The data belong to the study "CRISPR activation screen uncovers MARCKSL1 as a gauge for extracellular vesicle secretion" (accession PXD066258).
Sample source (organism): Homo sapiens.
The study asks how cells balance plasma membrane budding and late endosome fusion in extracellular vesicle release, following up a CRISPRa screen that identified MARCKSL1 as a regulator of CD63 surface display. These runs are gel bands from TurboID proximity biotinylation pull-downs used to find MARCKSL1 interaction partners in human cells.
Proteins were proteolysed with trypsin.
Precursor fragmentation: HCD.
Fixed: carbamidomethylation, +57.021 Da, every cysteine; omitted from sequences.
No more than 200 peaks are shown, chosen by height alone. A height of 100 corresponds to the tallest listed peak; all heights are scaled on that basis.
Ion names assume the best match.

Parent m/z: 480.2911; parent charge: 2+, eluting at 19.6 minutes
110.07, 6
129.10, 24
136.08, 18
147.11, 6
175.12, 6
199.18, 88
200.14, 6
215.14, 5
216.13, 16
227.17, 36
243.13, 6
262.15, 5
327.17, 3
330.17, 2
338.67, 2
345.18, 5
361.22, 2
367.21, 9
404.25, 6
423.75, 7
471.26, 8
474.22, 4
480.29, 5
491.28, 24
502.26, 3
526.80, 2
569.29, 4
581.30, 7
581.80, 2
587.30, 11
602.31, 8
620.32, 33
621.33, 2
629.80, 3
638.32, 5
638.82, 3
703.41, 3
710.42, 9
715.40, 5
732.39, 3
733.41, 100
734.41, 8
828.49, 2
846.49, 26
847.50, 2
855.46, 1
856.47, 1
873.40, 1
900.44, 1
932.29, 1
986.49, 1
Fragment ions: y_1-H2O (129.10), y_1 (147.11), a_2 (199.18), LE-CO internal (215.14), SK internal (216.13), b_2 (227.17), LE internal (243.13), ESK-H2O internal (327.17), LES internal (330.17), ESK internal (345.18), y_6^2 (367.21), y_3 (404.25), y_7^2 (423.75), ESKE internal (474.22), precursor^2 (480.29), y_4 (491.28), y_5-H2O (602.31), y_5 (620.32), y_5 iso1 (621.33), y_6-H2O (715.40), y_6 (733.41), y_6 iso1 (734.41), y_7-H2O (828.49), y_7 (846.49), y_7 iso1 (847.50)
Top candidate: LLLESKEK [99%]
Elemental formula: C43H78N10O14; Theoretical neutral mass: 958.5699 Da; Precursor mass error: -2.3 ppm; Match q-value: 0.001; Taxon: Homo sapiens; Measured neutral mass: 958.568 Da